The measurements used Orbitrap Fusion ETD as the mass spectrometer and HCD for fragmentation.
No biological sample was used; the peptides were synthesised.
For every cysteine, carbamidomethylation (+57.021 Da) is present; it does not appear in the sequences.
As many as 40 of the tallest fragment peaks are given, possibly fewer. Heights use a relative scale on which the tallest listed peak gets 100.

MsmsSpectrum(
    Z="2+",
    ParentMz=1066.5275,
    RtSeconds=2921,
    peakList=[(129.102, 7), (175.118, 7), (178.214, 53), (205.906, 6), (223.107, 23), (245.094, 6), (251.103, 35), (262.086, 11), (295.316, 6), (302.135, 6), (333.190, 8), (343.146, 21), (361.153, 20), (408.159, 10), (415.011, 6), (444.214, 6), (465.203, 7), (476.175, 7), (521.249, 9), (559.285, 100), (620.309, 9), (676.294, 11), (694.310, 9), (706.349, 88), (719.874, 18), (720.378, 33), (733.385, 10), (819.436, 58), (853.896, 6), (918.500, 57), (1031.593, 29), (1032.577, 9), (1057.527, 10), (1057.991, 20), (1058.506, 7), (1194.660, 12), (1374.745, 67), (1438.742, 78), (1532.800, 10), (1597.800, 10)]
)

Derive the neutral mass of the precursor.
M = (m/z − 1.00728) × 2 = 2131.040 Da.

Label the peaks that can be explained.
y1 +R = 175.118, y3 +GT = 333.190, y5 +PE = 559.285, y6 +F = 706.349, y7 +I = 819.436, y8 +V = 918.500, y9 +L = 1031.593, y10 +Y = 1194.660, y12 +PM[Oxidation] = 1438.742, y12²⁺ = 719.874, b2 +SY = 251.103, b4 +VD = 465.203, b7 +AGT = 694.310, y4-H2O = 444.214, y12-CH4SO = 1374.745, y14-CH4SO = 1532.800, b7-H2O = 676.294, a2 = 223.107, precursor-H2O²⁺ = 1057.527, precursor-NH3²⁺ = 1057.991, PM[Oxidation] internal = 245.094, PM[Oxidation]Y internal = 408.159, PM[Oxidation]YL internal = 521.249, PM[Oxidation]YLV internal = 620.309, precursor-NH3²⁺+i = 1058.506

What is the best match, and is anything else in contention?
SYVDAGTPM[Oxidation]YLVIFPEGTR (prob. 0.99)

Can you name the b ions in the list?
b2, b4 and b7.

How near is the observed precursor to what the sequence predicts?
Error in ppm: +5.1 (calculated m/z 1066.5221).

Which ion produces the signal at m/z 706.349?
The signal at m/z 706.349 corresponds to y6, namely the last 6 residues (FPEGTR), charge 1+.

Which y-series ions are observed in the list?
y1, y3, y5, y6, y7, y8, y9, y10 and y12.